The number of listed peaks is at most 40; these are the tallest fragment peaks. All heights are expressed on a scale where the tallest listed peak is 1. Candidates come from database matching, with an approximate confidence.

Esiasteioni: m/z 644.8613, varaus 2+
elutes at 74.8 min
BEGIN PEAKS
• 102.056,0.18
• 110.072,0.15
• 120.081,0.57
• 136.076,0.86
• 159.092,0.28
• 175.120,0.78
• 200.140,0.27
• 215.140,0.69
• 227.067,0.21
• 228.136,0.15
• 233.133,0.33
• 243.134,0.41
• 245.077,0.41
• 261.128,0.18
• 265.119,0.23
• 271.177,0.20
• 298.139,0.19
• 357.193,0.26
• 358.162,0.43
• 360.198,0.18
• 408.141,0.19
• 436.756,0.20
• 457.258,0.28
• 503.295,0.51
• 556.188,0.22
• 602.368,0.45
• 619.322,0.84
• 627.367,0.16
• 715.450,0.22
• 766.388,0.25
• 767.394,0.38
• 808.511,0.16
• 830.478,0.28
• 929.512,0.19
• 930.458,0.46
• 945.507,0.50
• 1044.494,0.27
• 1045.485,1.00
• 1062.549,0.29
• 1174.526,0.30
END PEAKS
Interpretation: M[+15.9949]LVQLINQWK (60%); another sequence or form (40%)
Measured neutral mass: 1287.708 Da
Assigned peaks: 159.092: imm W; 233.133: a2; 261.128: b2; 360.198: b3; 929.512: y7

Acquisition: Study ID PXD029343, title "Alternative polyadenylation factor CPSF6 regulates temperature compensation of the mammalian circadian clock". Species: Homo sapiens. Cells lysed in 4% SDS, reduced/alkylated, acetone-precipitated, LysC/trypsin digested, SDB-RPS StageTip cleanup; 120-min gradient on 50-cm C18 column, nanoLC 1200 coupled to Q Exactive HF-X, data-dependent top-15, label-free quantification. The protease used was trypsin. Which fragmentation method? HCD.